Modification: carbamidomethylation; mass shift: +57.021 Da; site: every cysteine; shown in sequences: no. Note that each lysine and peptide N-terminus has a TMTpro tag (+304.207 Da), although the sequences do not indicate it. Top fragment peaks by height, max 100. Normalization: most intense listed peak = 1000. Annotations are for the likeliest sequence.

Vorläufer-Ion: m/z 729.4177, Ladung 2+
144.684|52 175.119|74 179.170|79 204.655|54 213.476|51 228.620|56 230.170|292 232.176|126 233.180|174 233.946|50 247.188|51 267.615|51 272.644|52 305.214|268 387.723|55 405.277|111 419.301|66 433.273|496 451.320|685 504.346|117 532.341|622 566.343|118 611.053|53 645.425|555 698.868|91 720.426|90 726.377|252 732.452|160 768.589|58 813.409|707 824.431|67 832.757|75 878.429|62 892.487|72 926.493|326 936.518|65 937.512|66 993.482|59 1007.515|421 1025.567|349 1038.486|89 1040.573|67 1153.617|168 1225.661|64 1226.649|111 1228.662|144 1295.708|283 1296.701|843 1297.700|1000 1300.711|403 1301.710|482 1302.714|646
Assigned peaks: 305.214 = tag ion; 405.277 = a1; 433.273 = b1; 451.320 = y1; 504.346 = a2; 532.341 = b2; 566.343 = y2; 645.425 = b3; 726.377 = y3; 732.452 = b4; 813.409 = y4; 892.487 = b5; 926.493 = y5; 1007.515 = b6; 1025.567 = y6
First choice: QVISCDK - 0.99
Chemical formula: C50[13C]14H110N12[15N]4O19S
Calculated mass: 1456.8205 Da
Mass error: +0.2 ppm
Intensity explained: 46%

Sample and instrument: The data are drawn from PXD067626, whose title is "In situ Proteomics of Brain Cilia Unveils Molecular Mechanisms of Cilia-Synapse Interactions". The sample derives from Mus musculus. Streptavidin bead enrichment of biotinylated proteins, on-bead trypsin digestion, TMTpro labelling, pooling, high-pH reversed-phase fractionation (6 or 12 fractions); nanoLC on Accucore C18 with FAIMS on Orbitrap Exploris 480 or Ascend, HCD MS2. The sample: extract: streptavidin-enriched biotinylated proteins; fraction: fraction 5. Peptides were produced with trypsin as the protease. Fragmentation was done with HCD.